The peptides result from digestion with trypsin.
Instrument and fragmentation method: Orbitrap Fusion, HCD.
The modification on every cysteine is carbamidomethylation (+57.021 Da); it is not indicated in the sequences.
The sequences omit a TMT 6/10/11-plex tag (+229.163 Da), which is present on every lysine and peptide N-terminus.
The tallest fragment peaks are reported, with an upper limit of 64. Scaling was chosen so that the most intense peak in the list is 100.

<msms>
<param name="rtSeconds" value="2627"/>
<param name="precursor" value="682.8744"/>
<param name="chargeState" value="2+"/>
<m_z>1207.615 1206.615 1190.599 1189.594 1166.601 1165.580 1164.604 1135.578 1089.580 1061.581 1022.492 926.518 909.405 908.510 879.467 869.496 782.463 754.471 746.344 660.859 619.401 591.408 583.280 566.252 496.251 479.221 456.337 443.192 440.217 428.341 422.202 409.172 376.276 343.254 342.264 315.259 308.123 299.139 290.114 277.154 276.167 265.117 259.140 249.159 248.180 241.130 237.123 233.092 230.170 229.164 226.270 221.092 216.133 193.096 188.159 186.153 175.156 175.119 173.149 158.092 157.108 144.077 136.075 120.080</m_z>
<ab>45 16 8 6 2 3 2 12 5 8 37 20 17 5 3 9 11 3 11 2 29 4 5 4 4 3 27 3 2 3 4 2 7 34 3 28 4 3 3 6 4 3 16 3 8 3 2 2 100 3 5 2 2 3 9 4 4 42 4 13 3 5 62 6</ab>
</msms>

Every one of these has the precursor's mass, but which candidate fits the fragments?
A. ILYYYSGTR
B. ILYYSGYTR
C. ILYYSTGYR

B, peptide ILYYSGYTR. Matching the b and y ions to the spectrum gives 11 for A, 14 for B and 11 for C.

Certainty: 0.99
Ions assigned: 136.075 [Y immonium], 157.108 [y1-H2O], 158.092 [y1-NH3], 175.119 [y1], 193.096 [GY-CO internal], 221.092 [GY internal], 230.170 [cleaved tag], 237.123 [YT-CO internal], 249.159 [LY-CO internal], 259.140 [y2-NH3], 265.117 [YT internal], 276.167 [y2], 277.154 [LY internal], 290.114 [YSG-H2O internal], 308.123 [YSG internal], 315.259 [a1], 343.254 [b1], 409.172 [SGYT internal], 422.202 [y3-NH3], 428.341 [a2], 440.217 [LYY internal], 456.337 [b2], 479.221 [y4-NH3], 496.251 [y4], 566.252 [y5-NH3], 583.280 [y5], 591.408 [a3], 619.401 [b3], 746.344 [y6], 754.471 [a4], 782.463 [b4], 869.496 [b5], 908.510 [b6-H2O], 909.405 [y7], 926.518 [b6], 1022.492 [y8], 1061.581 [a7], 1089.580 [b7]